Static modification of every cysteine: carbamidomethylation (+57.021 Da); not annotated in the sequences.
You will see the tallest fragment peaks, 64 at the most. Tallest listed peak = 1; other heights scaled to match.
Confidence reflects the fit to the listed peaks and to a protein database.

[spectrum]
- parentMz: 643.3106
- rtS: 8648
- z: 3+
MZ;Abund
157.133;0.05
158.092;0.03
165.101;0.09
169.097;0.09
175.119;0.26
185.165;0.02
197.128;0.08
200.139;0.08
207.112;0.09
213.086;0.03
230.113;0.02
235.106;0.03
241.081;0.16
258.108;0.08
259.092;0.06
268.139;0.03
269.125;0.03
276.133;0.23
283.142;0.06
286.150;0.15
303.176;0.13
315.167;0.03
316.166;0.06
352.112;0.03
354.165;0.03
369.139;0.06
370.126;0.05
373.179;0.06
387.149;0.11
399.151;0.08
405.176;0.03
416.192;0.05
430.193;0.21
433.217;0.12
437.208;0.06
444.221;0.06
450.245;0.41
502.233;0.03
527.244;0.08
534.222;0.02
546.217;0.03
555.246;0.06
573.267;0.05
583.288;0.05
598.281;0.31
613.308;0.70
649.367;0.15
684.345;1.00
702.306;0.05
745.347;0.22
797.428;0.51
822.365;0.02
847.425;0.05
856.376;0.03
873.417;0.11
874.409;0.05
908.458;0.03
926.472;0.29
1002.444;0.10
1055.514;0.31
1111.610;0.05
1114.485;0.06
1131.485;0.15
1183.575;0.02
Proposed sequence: AKDDPAFQEELAYFQR
How sure: 99%
Modified residues: none
Elemental formula: C87H126N22O28
Mass error: -0.6 ppm
Cleavages seen: 14 of 15
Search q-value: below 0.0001
Measured neutral mass: 1926.910 Da
Order not shown by the fragments: A1-K2
Ion assignments: 175.12 (y(1)) | 303.18 (y(2)) | 450.25 (y(3)) | 613.31 (y(4)) | 684.35 (y(5)) | 797.43 (y(6)) | 926.47 (y(7)) | 1055.51 (y(8)) | 1183.58 (y(9)) | 200.14 (b(2)) | 315.17 (b(3)) | 430.19 (b(4)) | 527.24 (b(5)) | 598.28 (b(6)) | 745.35 (b(7)) | 373.18 (b(7)^2+) | 437.21 (b(8)^2+) | 1002.44 (b(9)) | 1131.49 (b(10)) | 158.09 (y(1)-17) | 286.15 (y(2)-17) | 433.22 (y(3)-17) | 908.46 (y(7)-18) | 583.29 (y(9)-18^2+) | 856.38 (b(8)-17) | 169.10 (PA internal) | 207.11 (AY-28 internal) | 213.09 (DP internal) | 230.11 (QE-28 internal) | 235.11 (AY internal) | 241.08 (EE-18 internal) | 258.11 (QE internal) | 259.09 (EE internal) | 276.13 (FQ internal) | 316.17 (PAF internal) | 369.14 (QEE-18 internal) | 387.15 (QEE internal) | 399.15 (DDPA internal) | 405.18 (FQE internal) | 444.22 (PAFQ internal) | 534.22 (FQEE internal) | 573.27 (PAFQE internal) | 702.31 (PAFQEE internal)

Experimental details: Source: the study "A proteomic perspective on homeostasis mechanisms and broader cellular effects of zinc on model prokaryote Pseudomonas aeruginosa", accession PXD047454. Sample: Pseudomonas aeruginosa PAO1. Sample details: material: cells; medium: M9 minimal medium; time: 16 h (mid-log phase). The peptides come from proteins digested with trypsin. Recorded on Q Exactive.